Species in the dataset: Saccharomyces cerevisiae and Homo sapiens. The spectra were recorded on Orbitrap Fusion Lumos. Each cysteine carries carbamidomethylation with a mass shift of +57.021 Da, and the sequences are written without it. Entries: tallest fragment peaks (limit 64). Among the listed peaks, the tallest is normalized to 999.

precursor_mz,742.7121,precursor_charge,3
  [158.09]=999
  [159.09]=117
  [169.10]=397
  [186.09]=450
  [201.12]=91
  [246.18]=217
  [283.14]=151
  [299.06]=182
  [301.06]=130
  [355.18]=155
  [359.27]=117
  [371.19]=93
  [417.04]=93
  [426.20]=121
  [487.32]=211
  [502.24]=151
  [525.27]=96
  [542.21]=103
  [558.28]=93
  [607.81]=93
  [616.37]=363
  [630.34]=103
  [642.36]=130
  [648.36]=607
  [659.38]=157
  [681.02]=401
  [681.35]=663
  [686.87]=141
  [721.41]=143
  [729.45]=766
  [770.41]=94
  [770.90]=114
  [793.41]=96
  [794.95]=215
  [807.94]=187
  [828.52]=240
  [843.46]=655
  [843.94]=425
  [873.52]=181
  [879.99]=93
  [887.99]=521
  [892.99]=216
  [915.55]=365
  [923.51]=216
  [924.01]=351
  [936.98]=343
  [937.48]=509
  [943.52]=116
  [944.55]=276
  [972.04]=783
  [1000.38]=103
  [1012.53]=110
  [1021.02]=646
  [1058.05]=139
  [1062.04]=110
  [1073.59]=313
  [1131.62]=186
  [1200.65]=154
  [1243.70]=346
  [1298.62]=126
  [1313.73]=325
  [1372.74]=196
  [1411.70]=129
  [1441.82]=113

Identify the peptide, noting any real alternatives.
1. NAPAWFKLS[Phospho]SESVIEQIVK | 85%
2. NAPAWFKLSS[Phospho]ESVIEQIVK | 15%
The fragments leave the site open.

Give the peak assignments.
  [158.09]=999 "a2+"
  [159.09]=117 "Imm-W"
  [169.10]=397 "internal AP"
  [186.09]=450 "b2+"
  [201.12]=91 "unknown"
  [246.18]=217 "y2+"
  [283.14]=151 "b3+"
  [299.06]=182 "unknown"
  [301.06]=130 "unknown"
  [355.18]=155 "internal PAW"
  [359.27]=117 "y3+"
  [371.19]=93 "internal IEQ"
  [417.04]=93 "unknown"
  [426.20]=121 "unknown"
  [487.32]=211 "y4+"
  [502.24]=151 "internal PAWF"
  [525.27]=96 "unknown"
  [542.21]=103 "unknown"
  [558.28]=93 "unknown"
  [607.81]=93 "unknown"
  [616.37]=363 "y5+"
  [630.34]=103 "internal PAWFK"
  [642.36]=130 "unknown"
  [648.36]=607 "unknown"
  [659.38]=157 "unknown"
  [681.02]=401 "y17+++"
  [681.35]=663 "y17+++ iso1"
  [686.87]=141 "unknown"
  [721.41]=143 "y13-H3PO4++"
  [729.45]=766 "y6+"
  [770.41]=94 "y13++"
  [770.90]=114 "y13++ iso1"
  [793.41]=96 "unknown"
  [794.95]=215 "y14-H3PO4++"
  [807.94]=187 "unknown"
  [828.52]=240 "y7+"
  [843.46]=655 "unknown"
  [843.94]=425 "y14++"
  [873.52]=181 "unknown"
  [879.99]=93 "unknown"
  [887.99]=521 "y15-H3PO4++"
  [892.99]=216 "unknown"
  [915.55]=365 "y8+"
  [923.51]=216 "y16-H3PO4++"
  [924.01]=351 "y16-H3PO4++ iso1"
  [936.98]=343 "y15++"
  [937.48]=509 "y15++ iso1"
  [943.52]=116 "unknown"
  [944.55]=276 "unknown"
  [972.04]=783 "y17-H3PO4++"
  [1000.38]=103 "unknown"
  [1012.53]=110 "unknown"
  [1021.02]=646 "y17++"
  [1058.05]=139 "unknown"
  [1062.04]=110 "unknown"
  [1073.59]=313 "unknown"
  [1131.62]=186 "y10+"
  [1200.65]=154 "y11-H3PO4+"
  [1243.70]=346 "unknown"
  [1298.62]=126 "y11+"
  [1313.73]=325 "y12-H3PO4+"
  [1372.74]=196 "unknown"
  [1411.70]=129 "y12+"
  [1441.82]=113 "y13-H3PO4+"